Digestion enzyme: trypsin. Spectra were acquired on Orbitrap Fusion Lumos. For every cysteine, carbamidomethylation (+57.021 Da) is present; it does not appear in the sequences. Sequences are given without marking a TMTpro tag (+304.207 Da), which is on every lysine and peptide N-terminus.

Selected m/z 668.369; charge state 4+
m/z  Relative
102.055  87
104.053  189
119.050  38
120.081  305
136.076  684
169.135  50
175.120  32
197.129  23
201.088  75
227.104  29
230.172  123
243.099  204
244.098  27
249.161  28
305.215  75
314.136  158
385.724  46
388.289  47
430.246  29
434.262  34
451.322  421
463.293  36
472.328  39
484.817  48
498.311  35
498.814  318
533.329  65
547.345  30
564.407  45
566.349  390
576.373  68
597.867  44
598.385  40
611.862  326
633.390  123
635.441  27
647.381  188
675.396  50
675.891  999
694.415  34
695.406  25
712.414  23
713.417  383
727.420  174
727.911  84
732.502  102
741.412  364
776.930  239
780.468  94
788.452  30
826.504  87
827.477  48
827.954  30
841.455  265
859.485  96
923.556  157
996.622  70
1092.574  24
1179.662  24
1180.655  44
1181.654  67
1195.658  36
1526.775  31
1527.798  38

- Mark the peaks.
  - imm E, 102.06
- imm M, 104.05
- imm F, 120.08
- imm Y, 136.08
- int EA, 201.09
- int PE, 227.10
- cleaved tag, 305.22
- y1+, 451.32
- b3++, 463.29
- b4++, 498.81
- b5++, 547.35
- y2+, 566.35
- b6++, 611.86
- b7++, 647.38
- b8++, 675.89
- y3-H2O+, 695.41
- y3+, 713.42
- b9++, 741.41
- b10++, 776.93
- y4+, 826.50
- b11++, 841.46
- b4+, 996.62

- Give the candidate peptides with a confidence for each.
  KMGAPEAGMAEYLFDK (high)